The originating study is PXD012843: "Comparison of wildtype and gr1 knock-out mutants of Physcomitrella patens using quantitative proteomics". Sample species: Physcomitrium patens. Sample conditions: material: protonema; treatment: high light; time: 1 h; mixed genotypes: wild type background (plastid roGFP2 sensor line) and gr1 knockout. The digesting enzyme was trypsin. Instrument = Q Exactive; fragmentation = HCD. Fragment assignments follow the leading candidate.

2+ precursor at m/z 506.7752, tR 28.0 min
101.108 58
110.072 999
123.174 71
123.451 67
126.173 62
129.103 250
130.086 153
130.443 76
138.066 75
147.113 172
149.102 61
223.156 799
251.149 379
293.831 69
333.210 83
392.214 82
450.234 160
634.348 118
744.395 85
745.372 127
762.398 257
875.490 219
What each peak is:
* 147.113 = y1 +K
* 392.214 = y4 +SGT
* 634.348 = y6 +EI
* 762.398 = y7 +Q
* 875.490 = y8 +I
* 251.149 = b2 +HI
* 129.103 = y1-H2O
* 130.086 = y1-NH3
* 744.395 = y7-H2O
* 745.372 = y7-NH3
* 223.156 = a2
* 101.108 = imm. K
* 110.072 = imm. H
Best candidate: HIQEISGTK [very high]
Formula: C43H73N13O15
Theoretical neutral mass: 1011.5349 Da
Share of listed intensity explained: 84%
Bond coverage: 5 of 8
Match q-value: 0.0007
Source protein: phosphopyruvate hydratase (LOC112277838, A0A2K1L4A6)
Position in protein: 188-196
Observed mass: 1011.536 Da